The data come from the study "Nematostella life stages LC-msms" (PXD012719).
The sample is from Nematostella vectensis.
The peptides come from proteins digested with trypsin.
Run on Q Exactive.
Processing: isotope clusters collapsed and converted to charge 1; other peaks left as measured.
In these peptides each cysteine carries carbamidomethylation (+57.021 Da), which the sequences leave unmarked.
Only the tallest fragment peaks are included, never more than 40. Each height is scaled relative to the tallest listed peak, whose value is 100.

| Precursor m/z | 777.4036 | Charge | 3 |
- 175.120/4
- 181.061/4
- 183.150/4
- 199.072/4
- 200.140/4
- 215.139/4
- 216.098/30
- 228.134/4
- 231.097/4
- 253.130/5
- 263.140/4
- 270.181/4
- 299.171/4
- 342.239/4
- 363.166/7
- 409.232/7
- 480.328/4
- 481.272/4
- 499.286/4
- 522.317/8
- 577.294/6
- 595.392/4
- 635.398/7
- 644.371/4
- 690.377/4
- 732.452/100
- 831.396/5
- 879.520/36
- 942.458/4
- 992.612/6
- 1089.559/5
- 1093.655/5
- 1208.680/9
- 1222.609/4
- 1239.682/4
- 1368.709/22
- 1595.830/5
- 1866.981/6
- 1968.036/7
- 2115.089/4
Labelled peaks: y2 = 253.130 | y3 = 409.232 | y4 = 522.317 | y5 = 635.398 | y6 = 732.452 | y7 = 879.520 | y8 = 992.612 | y9 = 1093.655 | y10 = 1208.680 | y11 = 1368.709 | y13 = 1595.830 | y16 = 1866.981 | y17 = 1968.036 | y18 = 2115.089 | b2 = 216.098 | b3 = 363.166 | b2-NH3 = 199.072 | b8-H2O = 831.396 | internal LN-CO = 200.140 | internal TL = 215.139 | internal LN = 228.134 | internal PLLR = 480.328
Likeliest peptide: TNFTGTLNICDTLFPLLRPH
Conf.: secure
Modifications: only the fixed ones
Elemental formula: C105H164N28O30S
Precursor error: +0.0 ppm
Bond coverage: 14 of 19
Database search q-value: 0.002
Organism: Nematostella vectensis
Order taken from the database: T1-N2, G5-L7, N8-I9, P19-H20